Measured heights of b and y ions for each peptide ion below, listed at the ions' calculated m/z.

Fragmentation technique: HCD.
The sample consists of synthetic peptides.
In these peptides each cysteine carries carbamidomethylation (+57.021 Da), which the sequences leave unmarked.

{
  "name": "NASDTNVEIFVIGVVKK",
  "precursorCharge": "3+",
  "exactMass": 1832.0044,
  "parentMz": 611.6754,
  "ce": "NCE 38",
  "peak_list": {"147.113": [480, "y1"], "186.087": [685, "b2"], "273.119": [32, "b3"], "275.208": [669, "y2"], "322.229": [67, "y6^2"], "374.276": [576, "y3"], "388.146": [69, "b4"], "473.345": [128, "y4"], "489.194": [66, "b5"], "501.839": [21, "y9^2"], "530.366": [1000, "y5"], "566.360": [24, "y10^2"], "603.237": [124, "b6"], "643.450": [919, "y6"], "702.305": [128, "b7"], "742.519": [522, "y7"], "831.348": [85, "b8"], "889.587": [880, "y8"], "1002.671": [348, "y9"], "1131.714": [493, "y10"], "1230.782": [117, "y11"], "1344.825": [27, "y12"]}
}

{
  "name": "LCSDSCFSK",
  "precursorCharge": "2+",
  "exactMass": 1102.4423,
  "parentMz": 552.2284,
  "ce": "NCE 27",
  "peak_list": {"147.113": [24, "y1"], "234.145": [54, "y2"], "274.122": [405, "b2"], "361.154": [20, "b3"], "372.155": [1, "y6^2"], "381.213": [38, "y3"], "415.671": [2, "y7^2"], "476.181": [15, "b4"], "495.686": [391, "y8^2"], "541.244": [31, "y4"], "563.213": [3, "b5"], "628.276": [119, "y5"], "723.244": [2, "b6"], "743.303": [115, "y6"], "830.335": [1000, "y7"], "870.312": [3, "b7"], "957.344": [2, "b8"], "990.366": [260, "y8"]}
}

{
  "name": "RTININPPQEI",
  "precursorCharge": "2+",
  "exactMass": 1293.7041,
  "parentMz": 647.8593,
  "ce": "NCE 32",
  "peak_list": {"132.102": [40, "y1"], "258.156": [6, "b2"], "261.145": [10, "y2"], "299.687": [11, "b5^2"], "356.709": [40, "b6^2"], "371.240": [13, "b3"], "389.203": [9, "y3"], "405.235": [24, "b7^2"], "453.761": [15, "b8^2"], "485.283": [91, "b4"], "486.256": [102, "y4"], "517.791": [6, "b9^2"], "582.312": [10, "b10^2"], "583.309": [515, "y5"], "598.367": [132, "b5"], "697.352": [12, "y6"], "712.410": [1000, "b6"], "809.463": [54, "b7"], "1034.574": [107, "b9"], "1163.617": [34, "b10"]}
}

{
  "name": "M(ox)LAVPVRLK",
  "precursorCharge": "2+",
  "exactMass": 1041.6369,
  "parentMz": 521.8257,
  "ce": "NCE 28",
  "peak_list": {"147.113": [20, "y1"], "260.197": [8, "y2"], "261.127": [385, "b2"], "306.713": [24, "y5^2"], "332.164": [431, "b3"], "356.247": [8, "y6^2"], "391.766": [12, "y7^2"], "392.231": [5, "b7^2"], "416.298": [19, "y3"], "431.232": [129, "b4"], "448.308": [10, "y8^2"], "448.773": [3, "b8^2"], "515.366": [14, "y4"], "612.419": [1000, "y5"], "711.488": [360, "y6"], "782.525": [509, "y7"], "895.609": [49, "y8"]}
}

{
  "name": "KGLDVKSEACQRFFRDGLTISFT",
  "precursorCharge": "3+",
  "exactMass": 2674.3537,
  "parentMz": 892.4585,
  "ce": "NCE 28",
  "peak_list": {"120.066": [178, "y1"], "267.134": [274, "y2"], "299.208": [125, "b3"], "414.235": [650, "b4"], "513.303": [337, "b5"], "641.398": [145, "b6"], "853.430": [330, "y8"], "874.433": [259, "y14^2"], "909.951": [514, "y15^2"], "969.486": [716, "b16^2"], "1017.989": [889, "y17^2"], "1082.036": [1000, "y18^2"], "1131.570": [871, "y19^2"], "1161.605": [166, "b20^2"], "1189.084": [779, "y20^2"], "1274.137": [701, "y22^2"]}
}

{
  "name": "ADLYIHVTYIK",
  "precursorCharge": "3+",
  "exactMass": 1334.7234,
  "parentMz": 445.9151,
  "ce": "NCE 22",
  "peak_list": {"147.113": [65, "y1"], "187.071": [256, "b2"], "260.197": [18, "y2"], "300.155": [35, "b3"], "357.184": [4, "b6^2"], "380.721": [130, "y6^2"], "423.260": [18, "y3"], "437.263": [300, "y7^2"], "463.219": [5, "b4"], "518.795": [434, "y8^2"], "524.308": [52, "y4"], "575.337": [1000, "y9^2"], "623.376": [78, "y5"], "632.850": [586, "y10^2"], "713.362": [3, "b6"], "760.435": [137, "y6"], "873.519": [73, "y7"], "1036.583": [18, "y8"], "1076.541": [2, "b9"]}
}

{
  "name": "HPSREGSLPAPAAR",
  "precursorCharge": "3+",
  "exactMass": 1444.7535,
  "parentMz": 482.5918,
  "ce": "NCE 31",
  "peak_list": {"175.119": [99, "y1"], "207.627": [31, "y4^2"], "235.119": [37, "b2"], "239.630": [5, "b4^2"], "246.156": [3, "y2"], "291.672": [65, "y6^2"], "317.193": [8, "y3"], "348.214": [4, "y7^2"], "376.178": [21, "b7^2"], "414.246": [129, "y4"], "432.720": [47, "b8^2"], "481.246": [16, "b9^2"], "485.283": [37, "y5"], "516.765": [35, "b10^2"], "562.812": [6, "y11^2"], "565.291": [4, "b11^2"], "582.336": [174, "y6"], "600.810": [10, "b12^2"], "606.328": [79, "y12^2"], "636.328": [4, "b13^2"], "654.855": [1000, "y13^2"], "695.420": [10, "y7"], "751.348": [10, "b7"], "782.452": [2, "y8"], "839.473": [7, "y9"], "864.432": [27, "b8"], "968.516": [8, "y10"], "1032.522": [4, "b10"]}
}

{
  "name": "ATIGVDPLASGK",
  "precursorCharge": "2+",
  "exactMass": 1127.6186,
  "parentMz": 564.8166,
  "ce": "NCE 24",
  "peak_list": {"173.092": [156, "b2"], "204.134": [35, "y2"], "286.176": [18, "b3"], "291.166": [61, "y3"], "343.198": [103, "b4"], "362.203": [33, "y4"], "393.721": [9, "y8^2"], "442.266": [73, "b5"], "475.287": [4, "y5"], "478.774": [620, "y10^2"], "529.298": [58, "y11^2"], "557.293": [33, "b6"], "572.340": [232, "y6"], "687.367": [428, "y7"], "767.430": [10, "b8"], "786.436": [211, "y8"], "838.467": [21, "b9"], "843.457": [1000, "y9"], "925.499": [14, "b10"], "956.541": [296, "y10"], "1057.589": [5, "y11"]}
}

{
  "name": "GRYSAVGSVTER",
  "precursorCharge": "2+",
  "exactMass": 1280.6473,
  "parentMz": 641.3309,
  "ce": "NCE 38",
  "peak_list": {"175.119": [1000, "y1"], "214.130": [330, "b2"], "304.162": [62, "y2"], "317.669": [11, "b6^2"], "346.180": [13, "b7^2"], "377.193": [48, "b3"], "389.696": [30, "b8^2"], "405.209": [82, "y3"], "464.225": [46, "b4"], "489.754": [44, "b10^2"], "504.278": [56, "y4"], "535.262": [109, "b5"], "554.275": [18, "b11^2"], "591.310": [118, "y5"], "612.820": [50, "y11^2"], "634.331": [177, "b6"], "648.331": [760, "y6"], "691.352": [150, "b7"], "747.400": [440, "y7"], "778.384": [350, "b8"], "818.437": [360, "y8"], "877.453": [192, "b9"], "905.469": [538, "y9"], "978.500": [99, "b10"], "1068.532": [561, "y10"], "1107.543": [214, "b11"]}
}